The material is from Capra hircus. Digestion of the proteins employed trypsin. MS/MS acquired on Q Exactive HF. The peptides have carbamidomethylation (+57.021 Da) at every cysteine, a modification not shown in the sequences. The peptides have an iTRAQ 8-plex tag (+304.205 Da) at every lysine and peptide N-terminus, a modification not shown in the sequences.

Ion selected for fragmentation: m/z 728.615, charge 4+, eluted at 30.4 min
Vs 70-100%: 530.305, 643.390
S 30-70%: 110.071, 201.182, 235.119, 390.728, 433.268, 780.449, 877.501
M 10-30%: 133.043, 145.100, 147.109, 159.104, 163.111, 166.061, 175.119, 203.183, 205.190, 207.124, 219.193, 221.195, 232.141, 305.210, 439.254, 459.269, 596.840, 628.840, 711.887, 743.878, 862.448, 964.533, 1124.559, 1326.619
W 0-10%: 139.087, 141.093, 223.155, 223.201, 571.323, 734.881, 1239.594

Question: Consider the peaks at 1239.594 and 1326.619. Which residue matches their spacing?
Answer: Measured gap 87.025 versus residue mass 87.032: a match to serine (S).

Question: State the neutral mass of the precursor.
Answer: M = (m/z − 1.00728) × 4 = 2910.431 Da.

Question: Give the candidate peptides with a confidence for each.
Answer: QM[Oxidation]EKDETVSDCSPHIANIGR
Probability correct: 99%

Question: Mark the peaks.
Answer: 175.12 [y1+], 232.14 [y2+], 459.27 [y4+], 530.31 [y5+], 643.39 [y6+], 780.45 [y7+], 390.73 [y7++], 877.50 [y8+], 439.25 [y8++], 964.53 [y9+], 1124.56 [y10+], 1239.59 [y11+], 1326.62 [y12+], 433.27 [b1+], 571.32 [b4++], 628.84 [b5++], 743.88 [b7++], 734.88 [b7-H2O++], 207.12 [internal-PH-CO], 235.12 [internal-PH], 110.07 [imm(H)], 133.04 [imm(C(cam))]

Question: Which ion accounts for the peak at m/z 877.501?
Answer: The peak at m/z 877.501 is the ion y8+, which here means the last 8 residues (PHIANIGR), charge 1+.

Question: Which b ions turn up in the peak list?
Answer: b1, b4, b5 and b7.

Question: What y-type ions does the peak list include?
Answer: y1, y2, y4, y5, y6, y7, y8, y9, y10, y11 and y12.